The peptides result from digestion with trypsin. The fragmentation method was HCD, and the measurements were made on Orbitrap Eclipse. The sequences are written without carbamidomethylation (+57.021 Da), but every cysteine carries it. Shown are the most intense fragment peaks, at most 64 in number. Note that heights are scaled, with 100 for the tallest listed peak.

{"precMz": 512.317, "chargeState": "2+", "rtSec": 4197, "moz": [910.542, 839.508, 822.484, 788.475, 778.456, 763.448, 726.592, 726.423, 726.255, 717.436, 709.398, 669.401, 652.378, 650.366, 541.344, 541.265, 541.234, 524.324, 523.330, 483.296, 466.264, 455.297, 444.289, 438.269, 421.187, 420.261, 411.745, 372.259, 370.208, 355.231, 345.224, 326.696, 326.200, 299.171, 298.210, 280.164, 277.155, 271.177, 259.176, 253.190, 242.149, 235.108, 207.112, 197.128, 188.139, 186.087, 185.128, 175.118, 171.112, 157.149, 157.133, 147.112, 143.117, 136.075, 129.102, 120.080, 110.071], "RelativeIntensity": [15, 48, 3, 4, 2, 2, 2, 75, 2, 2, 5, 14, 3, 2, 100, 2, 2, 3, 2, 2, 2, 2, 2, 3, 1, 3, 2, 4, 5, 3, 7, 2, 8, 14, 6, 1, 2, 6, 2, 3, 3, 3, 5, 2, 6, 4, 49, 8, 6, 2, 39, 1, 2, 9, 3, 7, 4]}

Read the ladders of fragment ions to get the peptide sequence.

Neutral mass 1022.619 Da (precursor m/z 512.317, 2+).

y ladder (C-terminus first), start = water + proton (19.018):
y1 175.118: +156.100 = R
y3 345.224: +170.106 = a gap (could be A + V, or G + L/I, in either order)
y4 444.289: +99.065 = V
y5 541.344: +97.055 = P
y6 669.401: +128.057 = Q
y7 726.423: +57.022 = G
y8 839.508: +113.085 = L/I
y9 910.542: +71.034 = A
Final y -> MH+: 113.08 = L/I

Take a proton (1.007) as the start and read the b series from the N-terminus:
b2 185.128: +184.121 = a gap (could be A + L/I, in either order)
b3 298.210: +113.082 = L/I
b4 355.231: +57.021 = G
b5 483.296: +128.065 = Q

These steps get as far as LALGQPV(170.106 Da)R, leaving the gaps open. Each L may be isoleucine.

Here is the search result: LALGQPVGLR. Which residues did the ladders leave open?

- GL: calculated 170.106, observed 170.106
Calculated mass 1022.624 Da; observed 1022.619 Da.

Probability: 0.99
Peak annotations: 143.117 (internal LG-CO), 157.133 (a2), 171.112 (internal LG), 175.118 (y1), 185.128 (b2), 186.087 (internal GQ), 197.128 (internal PV), 242.149 (internal ALG), 271.177 (y5^2), 298.210 (b3), 299.171 (internal LGQ), 326.696 (y6-NH3^2), 345.224 (y3), 355.231 (b4), 370.208 (internal ALGQ), 411.745 (y8-NH3^2), 420.261 (y8^2), 444.289 (y4), 455.297 (a5), 466.264 (b5-NH3), 483.296 (b5), 524.324 (y5-NH3), 541.344 (y5), 652.378 (y6-NH3), 669.401 (y6), 709.398 (y7-NH3), 726.423 (y7), 822.484 (y8-NH3), 839.508 (y8), 910.542 (y9)